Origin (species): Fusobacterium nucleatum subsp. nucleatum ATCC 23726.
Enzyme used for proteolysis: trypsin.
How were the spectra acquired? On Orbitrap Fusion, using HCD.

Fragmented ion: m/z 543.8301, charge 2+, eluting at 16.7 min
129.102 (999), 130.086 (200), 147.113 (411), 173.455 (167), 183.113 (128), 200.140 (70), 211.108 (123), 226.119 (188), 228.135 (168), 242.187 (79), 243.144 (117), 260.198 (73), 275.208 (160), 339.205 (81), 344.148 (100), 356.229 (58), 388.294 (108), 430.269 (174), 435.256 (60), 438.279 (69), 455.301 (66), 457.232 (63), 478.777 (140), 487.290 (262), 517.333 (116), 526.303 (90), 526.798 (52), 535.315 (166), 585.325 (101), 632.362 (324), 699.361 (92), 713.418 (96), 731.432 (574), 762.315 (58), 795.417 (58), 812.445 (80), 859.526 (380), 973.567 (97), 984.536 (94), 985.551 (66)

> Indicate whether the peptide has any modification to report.
No, nothing to report.

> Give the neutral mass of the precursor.
Result 1085.646 Da; calc: (m/z − 1.00728) × 2.

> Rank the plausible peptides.
LNKVDELKK (confidence 99%)

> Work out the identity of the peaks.
  129.102 y1-H2O
  130.086 y1-NH3
  147.113 y1
  200.140 a2
  211.108 b2-NH3
  228.135 b2
  242.187 internal-LK
  243.144 internal-NK
  275.208 y2
  339.205 b3-NH3
  344.148 internal-VDE
  356.229 b3
  388.294 y3
  430.269 y7^2
  438.279 b4-NH3
  455.301 b4
  457.232 internal-VDEL
  478.777 y8-NH3^2
  487.290 y8^2
  517.333 y4
  535.315 precursor-NH3^2
  632.362 y5
  699.361 b6
  713.418 y6-H2O
  731.432 y6
  795.417 b7-NH3
  812.445 b7
  859.526 y7
  973.567 y8